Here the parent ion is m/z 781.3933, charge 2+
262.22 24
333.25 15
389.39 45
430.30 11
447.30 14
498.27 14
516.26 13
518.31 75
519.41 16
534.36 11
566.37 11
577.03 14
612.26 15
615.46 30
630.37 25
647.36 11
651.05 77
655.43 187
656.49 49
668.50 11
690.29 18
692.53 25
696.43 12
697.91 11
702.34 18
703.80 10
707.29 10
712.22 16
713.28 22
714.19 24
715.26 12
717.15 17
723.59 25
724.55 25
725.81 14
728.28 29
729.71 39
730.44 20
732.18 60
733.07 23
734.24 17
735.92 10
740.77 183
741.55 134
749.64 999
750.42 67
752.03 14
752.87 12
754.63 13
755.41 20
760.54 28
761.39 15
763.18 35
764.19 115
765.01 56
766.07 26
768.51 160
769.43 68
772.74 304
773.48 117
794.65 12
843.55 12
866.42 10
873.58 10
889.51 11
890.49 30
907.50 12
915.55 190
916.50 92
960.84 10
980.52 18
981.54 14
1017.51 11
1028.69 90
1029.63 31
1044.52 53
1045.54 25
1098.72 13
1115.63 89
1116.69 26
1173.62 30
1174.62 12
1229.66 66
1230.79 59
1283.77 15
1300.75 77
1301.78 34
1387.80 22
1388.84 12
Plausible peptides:
1. NM[+15.9949]ANSLFLHETIR (confidence 99%)
Modifications: oxidation on M2; Elemental formula: C67H108N20O21S; Calculated mass: 1560.7719 Da; Share of listed intensity explained: 44%; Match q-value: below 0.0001; Residues whose order the peaks leave open: N1-M2, T11-I12
Marked peaks:
| m/z | ion |
|---|---|
| 389.39 | y3 |
| 518.31 | y4 |
| 655.43 | y5 |
| 768.51 | y6 |
| 915.55 | y7 |
| 1028.69 | y8 |
| 1115.63 | y9 |
| 1229.66 | y10 |
| 615.46 | y10++ |
| 1300.75 | y11 |
| 651.05 | y11++ |
| 262.22 | b2 |
| 1044.52 | b9 |
| 1173.62 | b10 |
| 1387.80 | b12 |
| 630.37 | b6-NH3 |
| 890.49 | b8-NH3 |
| 772.74 | precursor-H2O++ |
| 519.41 | y4 isotope |
| 656.49 | y5 isotope |
| 769.43 | y6 isotope |
| 916.50 | y7 isotope |
| 1029.63 | y8 isotope |
| 1045.54 | b9 isotope |
| 1116.69 | y9 isotope |
| 1174.62 | b10 isotope |
| 1230.79 | y10 isotope |
| 1301.78 | y11 isotope |
| 1388.84 | b12 isotope |

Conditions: Species listed for the study: Bathymodiolus thermophilus and Bathymodiolus azoricus. Sample details: material: gill tissue. Protein cleavage by trypsin. MS2 resolution: low (0.5 m/z tolerance).